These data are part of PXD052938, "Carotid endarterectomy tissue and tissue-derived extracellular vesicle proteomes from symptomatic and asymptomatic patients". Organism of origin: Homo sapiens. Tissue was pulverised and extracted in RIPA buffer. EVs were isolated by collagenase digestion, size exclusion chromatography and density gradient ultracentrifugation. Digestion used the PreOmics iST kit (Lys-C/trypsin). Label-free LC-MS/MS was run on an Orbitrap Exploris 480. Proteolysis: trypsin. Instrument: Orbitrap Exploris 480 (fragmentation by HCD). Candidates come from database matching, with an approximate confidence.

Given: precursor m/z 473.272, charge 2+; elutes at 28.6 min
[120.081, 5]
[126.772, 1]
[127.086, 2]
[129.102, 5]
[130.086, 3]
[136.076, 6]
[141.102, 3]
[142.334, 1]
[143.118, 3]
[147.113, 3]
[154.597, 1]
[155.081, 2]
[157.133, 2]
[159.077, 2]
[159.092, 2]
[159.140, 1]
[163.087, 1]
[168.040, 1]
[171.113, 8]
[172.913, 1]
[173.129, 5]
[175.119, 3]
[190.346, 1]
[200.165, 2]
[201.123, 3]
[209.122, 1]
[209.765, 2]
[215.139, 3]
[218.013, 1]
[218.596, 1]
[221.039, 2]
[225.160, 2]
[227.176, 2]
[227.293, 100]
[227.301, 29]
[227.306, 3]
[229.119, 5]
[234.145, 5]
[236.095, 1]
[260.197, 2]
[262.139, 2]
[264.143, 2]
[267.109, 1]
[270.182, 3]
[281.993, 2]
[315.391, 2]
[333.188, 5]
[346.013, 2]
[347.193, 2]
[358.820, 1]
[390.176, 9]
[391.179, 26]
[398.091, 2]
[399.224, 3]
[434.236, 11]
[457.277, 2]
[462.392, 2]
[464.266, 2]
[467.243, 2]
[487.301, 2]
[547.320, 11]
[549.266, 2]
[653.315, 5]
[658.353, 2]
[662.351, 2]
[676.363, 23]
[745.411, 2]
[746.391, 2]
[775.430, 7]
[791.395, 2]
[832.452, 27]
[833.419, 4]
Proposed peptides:
- IGVELTGRT: near certain, 99%
Elemental formula: C40H72N12O14
Calculated mass: 944.5291 Da
Share of listed intensity explained: 26%
Cleavages seen: 6 of 8
Organism: Homo sapiens
Neutral mass: 944.529 Da
Specificity: one end was not made by the enzyme
Order taken from the database: G7-T9
Explained peaks: a2 = 143.118, b2 = 171.113, b3 = 270.182, y3 = 333.188, b4 = 399.224, y4 = 434.236, prec-H2O++ = 464.266, y5 = 547.320, y6-H2O = 658.353, y6 = 676.363, y7 = 775.430, y8 = 832.452